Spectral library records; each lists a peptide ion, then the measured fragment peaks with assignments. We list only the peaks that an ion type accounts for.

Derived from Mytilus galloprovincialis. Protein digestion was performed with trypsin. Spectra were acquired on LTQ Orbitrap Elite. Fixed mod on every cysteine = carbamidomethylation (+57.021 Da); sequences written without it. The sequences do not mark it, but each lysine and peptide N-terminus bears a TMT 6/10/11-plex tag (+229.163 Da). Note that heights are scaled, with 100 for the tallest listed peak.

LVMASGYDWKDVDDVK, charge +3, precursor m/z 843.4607
-----
230.170[100] "intact tag"
315.260[18] "a(1)"
343.254[43] "b(1)"
442.323[40] "b(2)"
475.345[24] "y(2)"
573.359[14] "b(3)"
590.370[26] "y(3)"
644.398[28] "b(4)"
804.468[23] "y(5)"
890.458[16] "y(11)-H2O++"
919.494[18] "y(6)"
951.513[19] "b(7)"
1066.538[37] "b(8)"
-----
Reliability: 0.99